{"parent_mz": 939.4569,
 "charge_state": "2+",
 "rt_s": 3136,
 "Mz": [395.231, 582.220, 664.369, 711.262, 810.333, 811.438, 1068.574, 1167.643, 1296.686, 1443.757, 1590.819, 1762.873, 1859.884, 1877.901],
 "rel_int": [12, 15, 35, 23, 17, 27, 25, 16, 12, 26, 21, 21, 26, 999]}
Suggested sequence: N(deam)GDFFEVEKFPTATFK
How sure: firm, 98%
Modifications: deamidation on N1; Chemical formula: C89H124N18O27; Mass error: +5.8 ppm; Intensity explained: 98%; Precursor neutral mass: 1876.899 Da; Residues whose order the peaks leave open: G2-D3, E8-K9, P11-A13, T14-K16
Fragment matches: 395.231 y3; 664.369 y6; 811.438 y7; 1068.574 y9; 1167.643 y10; 1296.686 y11; 1443.757 y12; 1590.819 y13; 1762.873 y15; 582.220 b5; 711.262 b6; 810.333 b7; 1877.901 parent

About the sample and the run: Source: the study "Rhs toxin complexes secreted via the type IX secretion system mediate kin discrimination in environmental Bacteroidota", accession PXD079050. The sample material stems from Chryseobacterium nematophagum. Experimental condition: material: culture supernatant (secreted proteins); time: overnight culture; extract: TCA precipitation. Peptides were produced with trypsin as the protease. The data come from timsTOF HT.